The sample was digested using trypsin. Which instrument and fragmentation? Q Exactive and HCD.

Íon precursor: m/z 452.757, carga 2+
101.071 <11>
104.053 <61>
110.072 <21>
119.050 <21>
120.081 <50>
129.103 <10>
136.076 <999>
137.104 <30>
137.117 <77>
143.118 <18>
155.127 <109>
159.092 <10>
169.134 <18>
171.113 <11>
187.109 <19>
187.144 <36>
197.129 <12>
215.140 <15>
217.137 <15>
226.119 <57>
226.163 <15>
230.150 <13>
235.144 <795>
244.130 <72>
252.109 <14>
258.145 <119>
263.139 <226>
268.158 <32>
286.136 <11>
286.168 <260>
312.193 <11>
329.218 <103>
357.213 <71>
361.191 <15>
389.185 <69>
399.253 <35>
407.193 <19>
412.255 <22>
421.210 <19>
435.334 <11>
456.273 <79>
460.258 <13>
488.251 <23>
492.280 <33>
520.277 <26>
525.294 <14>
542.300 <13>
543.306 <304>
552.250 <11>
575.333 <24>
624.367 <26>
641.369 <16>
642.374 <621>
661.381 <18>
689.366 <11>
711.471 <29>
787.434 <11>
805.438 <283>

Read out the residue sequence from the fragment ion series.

Precursor m/z = 452.757, charge = 2+, neutral mass = 903.499 Da.

Starting from water plus a proton (19.018), the y series reads from the C-terminus:
y1 155.127: +136.109 = K(+8.01)
y2 286.168: +131.041 = M
y3 399.253: +113.085 = L/I
y4 456.273: +57.020 = G
y5 543.306: +87.033 = S
y6 642.374: +99.068 = V
y7 805.438: +163.064 = Y
Taking the last y ion from MH+ leaves 99.07 = V

We match the spectrum to VYVSGLMK[Label:13C(6)15N(2)], calculated mass 903.498 Da. These steps cannot tell L from I.

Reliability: high, 99%
Annotation:
136.076  immonium Y
235.144  a2
642.374  y6
543.306  y5
805.438  y7
286.168  y2
263.139  b2
258.145  int SGL
155.127  y1
456.273  y4
137.117  y1-H2O
244.130  int VSG
357.213  int VSGL
389.185  int SGLM
104.053  immonium M
226.119  int VSG-H2O
399.253  y3
268.158  y2-H2O
624.367  y6-H2O
488.251  b5-H2O
187.109  int VS
407.193  int YVSG
143.118  int GL-CO
525.294  y5-H2O
171.113  int GL
787.434  y7-H2O